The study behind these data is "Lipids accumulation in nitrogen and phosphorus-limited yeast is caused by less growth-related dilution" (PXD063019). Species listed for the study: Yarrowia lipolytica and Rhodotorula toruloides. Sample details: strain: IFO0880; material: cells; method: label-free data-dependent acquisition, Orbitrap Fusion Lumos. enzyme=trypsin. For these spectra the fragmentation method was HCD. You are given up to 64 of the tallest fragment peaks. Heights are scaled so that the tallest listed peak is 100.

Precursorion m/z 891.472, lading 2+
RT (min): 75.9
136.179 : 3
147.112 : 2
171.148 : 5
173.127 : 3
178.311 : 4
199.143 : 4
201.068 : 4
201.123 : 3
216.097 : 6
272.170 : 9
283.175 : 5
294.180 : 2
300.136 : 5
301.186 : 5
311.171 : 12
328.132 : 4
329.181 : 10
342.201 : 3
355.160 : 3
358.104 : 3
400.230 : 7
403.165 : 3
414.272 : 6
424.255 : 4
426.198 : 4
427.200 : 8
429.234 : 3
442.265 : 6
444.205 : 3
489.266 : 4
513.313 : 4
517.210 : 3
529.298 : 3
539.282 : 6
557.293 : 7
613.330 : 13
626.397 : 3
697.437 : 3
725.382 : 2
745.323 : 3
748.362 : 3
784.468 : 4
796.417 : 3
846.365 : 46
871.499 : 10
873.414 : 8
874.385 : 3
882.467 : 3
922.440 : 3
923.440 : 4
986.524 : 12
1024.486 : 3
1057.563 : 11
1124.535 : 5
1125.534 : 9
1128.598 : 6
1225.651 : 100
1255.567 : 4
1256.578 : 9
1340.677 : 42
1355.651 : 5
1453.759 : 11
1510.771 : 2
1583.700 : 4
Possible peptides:
- GASLLDPAADSSALLQPR 99%
Elemental formula: C76H128N22O27
Calculated mass: 1780.9319 Da
Backbone bonds with an ion: 14 of 17
Measured neutral mass: 1780.929 Da
Peak assignments:
ion	m/z
y2+	272.170
y3+	400.230
y4+	513.313
y5+	626.397
y6+	697.437
y7+	784.468
y8+	871.499
y9+	986.524
y10+	1057.563
y11+	1128.598
y12+	1225.651
y12++	613.330
y13+	1340.677
y14+	1453.759
b3+	216.097
b4+	329.181
b5+	442.265
b6+	557.293
b8+	725.382
b9+	796.417
b16+	1510.771
b4-H2O+	311.171
b5-H2O+	424.255
b6-H2O+	539.282
a4+	301.186
a5+	414.272
a6+	529.298
prec-H2O++	882.467
SL-CO internal	173.127
SL internal	201.123
LLD internal	342.201
DPAA internal	355.160
SLLD internal	429.234